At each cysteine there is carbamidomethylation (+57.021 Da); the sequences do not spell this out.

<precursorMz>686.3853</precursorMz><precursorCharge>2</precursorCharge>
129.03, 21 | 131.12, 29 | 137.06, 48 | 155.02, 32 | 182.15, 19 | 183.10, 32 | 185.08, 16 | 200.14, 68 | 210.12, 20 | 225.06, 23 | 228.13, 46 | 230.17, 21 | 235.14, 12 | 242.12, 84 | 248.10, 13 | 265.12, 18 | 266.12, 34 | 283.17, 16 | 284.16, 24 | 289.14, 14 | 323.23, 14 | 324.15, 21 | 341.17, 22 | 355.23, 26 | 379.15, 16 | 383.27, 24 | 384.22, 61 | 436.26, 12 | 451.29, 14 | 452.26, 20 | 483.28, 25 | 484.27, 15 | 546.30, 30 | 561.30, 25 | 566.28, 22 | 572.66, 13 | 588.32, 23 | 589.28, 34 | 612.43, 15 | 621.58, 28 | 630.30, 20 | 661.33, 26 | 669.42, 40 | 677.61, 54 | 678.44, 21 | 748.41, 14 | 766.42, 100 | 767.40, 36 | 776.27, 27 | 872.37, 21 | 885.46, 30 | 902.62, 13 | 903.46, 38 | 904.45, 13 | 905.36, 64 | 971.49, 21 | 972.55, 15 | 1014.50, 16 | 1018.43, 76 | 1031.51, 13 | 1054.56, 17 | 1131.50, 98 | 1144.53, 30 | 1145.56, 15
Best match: QVLQHPWVTQK[+8.0142]
Certainty: near certain
Other candidates: none
Monoisotopic mass: 1370.7550 Da; Error: +0.7 ppm; Measured neutral mass: 1370.756 Da
Ion assignments:
y1-H2O	137.06
y1	155.02
a2	200.14
b2-H2O	210.12
b2	228.13
y2-H2O	265.12
y2-NH3	266.12
y2	283.17
b3-H2O	323.23
b3-NH3	324.15
b3	341.17
y3	384.22
b4-H2O	451.29
b4-NH3	452.26
y4	483.28
b5-H2O	588.32
b5-NH3	589.28
y5	669.42
parent-H2O^2	677.61
y6-H2O	748.41
y6	766.42
y6 isotope	767.40
b7-NH3	872.37
y7	903.46
y7 isotope	904.45
b8-NH3	971.49
b8-NH3 isotope	972.55
y8-NH3	1014.50
y8	1031.51
y9	1144.53
y9 isotope	1145.56

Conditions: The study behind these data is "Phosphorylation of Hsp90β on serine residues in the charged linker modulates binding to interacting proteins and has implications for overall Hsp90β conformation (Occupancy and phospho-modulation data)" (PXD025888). Source species: Homo sapiens. Note that the instrument was Orbitrap Fusion. Fragment tolerance: 0.5 m/z.